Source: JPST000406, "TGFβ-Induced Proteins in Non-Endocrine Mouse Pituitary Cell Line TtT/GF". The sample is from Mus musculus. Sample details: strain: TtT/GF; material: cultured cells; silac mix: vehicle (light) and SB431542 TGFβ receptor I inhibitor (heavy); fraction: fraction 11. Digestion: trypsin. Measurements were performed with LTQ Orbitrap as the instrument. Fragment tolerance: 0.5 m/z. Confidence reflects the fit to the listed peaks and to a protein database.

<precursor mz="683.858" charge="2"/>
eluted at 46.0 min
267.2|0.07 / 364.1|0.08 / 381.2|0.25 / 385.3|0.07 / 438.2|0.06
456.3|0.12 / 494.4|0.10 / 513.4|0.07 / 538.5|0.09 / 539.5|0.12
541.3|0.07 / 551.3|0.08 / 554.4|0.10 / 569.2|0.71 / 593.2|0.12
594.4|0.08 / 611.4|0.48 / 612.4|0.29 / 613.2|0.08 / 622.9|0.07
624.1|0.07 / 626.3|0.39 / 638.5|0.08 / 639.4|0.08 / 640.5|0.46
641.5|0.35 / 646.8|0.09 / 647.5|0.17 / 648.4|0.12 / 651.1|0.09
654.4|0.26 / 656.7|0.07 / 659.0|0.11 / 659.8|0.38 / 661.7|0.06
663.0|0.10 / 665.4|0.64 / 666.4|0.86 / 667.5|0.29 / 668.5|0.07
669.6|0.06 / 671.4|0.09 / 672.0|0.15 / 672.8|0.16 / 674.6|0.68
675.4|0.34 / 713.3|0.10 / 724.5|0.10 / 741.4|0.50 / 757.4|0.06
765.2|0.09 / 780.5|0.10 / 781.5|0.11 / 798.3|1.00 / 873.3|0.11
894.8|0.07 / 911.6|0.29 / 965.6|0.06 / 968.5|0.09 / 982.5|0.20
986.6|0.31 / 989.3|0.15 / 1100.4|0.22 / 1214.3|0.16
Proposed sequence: AALEALGSC[+57.0215]LNNK[+6.0201]
Match probability: 0.99
PTMs: carbamidomethylation on C9 and a heavy SILAC label on K13
Chemical formula: C50[13C]6H97N17O20S
Bond coverage: 9 of 12
Source protein: Serine hydroxymethyltransferase, mitochondrial (Shmt2, Q9CZN7)
Precursor neutral mass: 1365.701 Da
Annotated peaks: {"267.2": "y2", "381.2": "y3", "494.4": "y4", "654.4": "y5", "741.4": "y6", "798.3": "y7", "911.6": "y8", "982.5": "y9", "385.3": "b4", "569.2": "b6", "626.3": "b7", "713.3": "b8", "873.3": "b9", "986.6": "b10", "1100.4": "b11", "1214.3": "b12", "364.1": "y3-NH3", "965.6": "y9-NH3", "438.2": "b5-H2O", "551.3": "b6-H2O", "968.5": "b10-H2O", "541.3": "a6", "456.3": "b5 or y8 2+", "674.6": "p-H2O 2+"}